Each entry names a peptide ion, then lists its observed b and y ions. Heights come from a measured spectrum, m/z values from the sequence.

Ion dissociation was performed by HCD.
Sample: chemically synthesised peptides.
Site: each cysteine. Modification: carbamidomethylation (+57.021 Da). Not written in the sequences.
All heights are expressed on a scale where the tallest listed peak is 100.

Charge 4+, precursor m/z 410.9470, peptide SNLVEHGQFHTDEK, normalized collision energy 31
147.113 63 y1
202.082 64 b2
276.155 100 y2
366.837 14 y9^3
391.182 15 y3
409.851 13 y10^3
442.874 15 y11^3
480.569 5 y12^3
481.222 27 y8^2
492.230 46 y4
549.752 96 y9^2
614.273 24 y10^2
629.289 26 y5
663.807 21 y11^2
776.357 19 y6
777.371 7 y13^2
961.437 42 y8

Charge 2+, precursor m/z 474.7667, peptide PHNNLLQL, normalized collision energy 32
132.102 36 y1
232.106 5 b4^2
235.119 29 b2
260.160 15 y2
288.648 18 b5^2
349.162 12 b3
463.205 70 b4
576.289 100 b5
689.373 46 b6
817.432 7 b7

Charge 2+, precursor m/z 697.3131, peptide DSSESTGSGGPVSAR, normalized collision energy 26
175.119 7 y1
203.066 9 b2
246.156 11 y2
290.098 5 b3
333.188 39 y3
419.141 19 b4
444.730 1 y10^2
488.246 5 y11^2
506.173 11 b5
529.309 17 y5
552.768 3 y12^2
586.331 25 y6
596.284 12 y13^2
607.221 6 b6
639.800 1 y14^2
643.352 56 y7
664.242 4 b7
730.384 38 y8
751.274 6 b8
787.406 100 y9
808.296 3 b9
865.317 4 b10
888.453 59 y10
975.485 72 y11
1061.438 6 b12
1104.528 11 y12
1148.470 1 b13
1191.560 3 y13

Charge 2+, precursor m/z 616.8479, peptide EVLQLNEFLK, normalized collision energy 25
147.113 21 y1
229.118 55 b2
260.197 11 y2
342.202 12 b3
407.265 10 y3
446.250 18 y7^2
470.261 9 b4
502.792 72 y8^2
536.308 9 y4
552.327 2 y9^2
583.345 4 b5
650.351 52 y5
763.435 100 y6
826.430 1 b7
891.493 64 y7
973.499 2 b8
1004.578 75 y8
1103.646 1 y9

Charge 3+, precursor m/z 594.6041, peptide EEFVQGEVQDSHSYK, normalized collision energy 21
259.092 10 b2
406.161 3 b3
432.696 2 y7^2
482.230 6 y8^2
505.229 2 b4
546.751 2 y9^2
575.262 91 y10^2
621.299 1 y5
639.291 100 y11^2
688.826 37 y12^2
736.326 1 y6
762.360 37 y13^2
826.881 1 y14^2
864.385 2 y7

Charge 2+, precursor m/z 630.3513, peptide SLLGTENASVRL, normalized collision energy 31
132.102 9 y1
201.123 45 b2
288.203 7 y2
314.207 6 b3
474.303 15 y4
530.293 7 y10^2
545.341 13 y5
659.383 24 y6
788.426 19 y7
889.474 19 y8
946.495 100 y9
1059.579 36 y10